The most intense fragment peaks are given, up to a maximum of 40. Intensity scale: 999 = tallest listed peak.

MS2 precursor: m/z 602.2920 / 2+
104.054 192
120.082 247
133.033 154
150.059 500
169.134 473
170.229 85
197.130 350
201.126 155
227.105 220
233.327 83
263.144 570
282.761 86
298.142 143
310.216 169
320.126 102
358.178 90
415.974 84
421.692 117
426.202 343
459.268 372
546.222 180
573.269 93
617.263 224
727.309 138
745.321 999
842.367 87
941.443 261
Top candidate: FGDPEAQPVLM, probability 0.99
Mods: none; Elemental formula: C54H82N12O17S; Matched intensity: 85%; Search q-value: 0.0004; Neutral mass: 1202.569 Da; Termini: one end was not made by the enzyme; Order not shown by the fragments: F1-D3, P4-E5
Peaks accounted for:
104.054 → immonium M
120.082 → immonium F
150.059 → y1
169.134 → int(PV-CO)
197.130 → int(PV)
227.105 → int(PE)
263.144 → y2
298.142 → int(PEA)
310.216 → int(PVL)
320.126 → b3
426.202 → int(PEAQ)
459.268 → y4
546.222 → b5
617.263 → b6
727.309 → b7-H2O
745.321 → b7
842.367 → b8
941.443 → b9

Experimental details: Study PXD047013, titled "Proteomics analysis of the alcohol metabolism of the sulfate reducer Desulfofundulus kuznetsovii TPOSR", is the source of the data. The sample was taken from Desulfofundulus sp. TPOSR. Experimental condition: strain: TPOSR (DSM 110707); genome: GCF_011393055.1; material: cells; time: mid-exponential phase. The enzyme used for digestion was trypsin. Note that the data were acquired on Orbitrap Exploris 480 with HCD fragmentation.